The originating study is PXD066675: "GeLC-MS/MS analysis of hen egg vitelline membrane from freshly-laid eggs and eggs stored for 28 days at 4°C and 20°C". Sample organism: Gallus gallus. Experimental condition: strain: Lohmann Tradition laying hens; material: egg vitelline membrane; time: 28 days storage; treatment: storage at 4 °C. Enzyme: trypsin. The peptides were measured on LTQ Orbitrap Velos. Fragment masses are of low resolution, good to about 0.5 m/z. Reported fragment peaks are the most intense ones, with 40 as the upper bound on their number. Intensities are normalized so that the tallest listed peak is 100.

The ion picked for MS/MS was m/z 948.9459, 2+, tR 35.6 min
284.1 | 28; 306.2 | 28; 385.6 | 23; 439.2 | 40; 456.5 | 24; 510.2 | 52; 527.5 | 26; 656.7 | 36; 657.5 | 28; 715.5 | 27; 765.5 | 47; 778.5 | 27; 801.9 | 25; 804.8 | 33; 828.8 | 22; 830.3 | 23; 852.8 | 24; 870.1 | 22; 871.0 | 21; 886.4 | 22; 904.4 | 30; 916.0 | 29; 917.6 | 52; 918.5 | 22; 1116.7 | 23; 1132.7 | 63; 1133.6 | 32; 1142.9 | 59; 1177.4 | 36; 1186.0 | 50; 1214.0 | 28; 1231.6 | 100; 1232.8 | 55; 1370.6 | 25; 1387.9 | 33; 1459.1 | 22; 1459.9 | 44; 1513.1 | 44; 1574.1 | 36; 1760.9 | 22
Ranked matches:
1. HGEDAGVVC(+57.02)SGTAEAAPLR (confidence 99%)
Modified residues: carbamidomethylation on C9
Chemical formula: C77H125N25O29S
Calculated mass: 1895.8796 Da
Mass error: -1.2 ppm
Bonds covered: 10 of 18
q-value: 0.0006
What each peak is:
ion	m/z
y3	385.6
y4	456.5
y5	527.5
y6	656.7
y8	828.8
y11	1132.7
y12	1231.6
y14	1387.9
y15	1459.1
y16	1574.1
b4	439.2
b5	510.2
b8	765.5
b14	1370.6
y16-H2O++	778.5
b3-H2O	306.2
y11 13C	1133.6
y12 13C	1232.8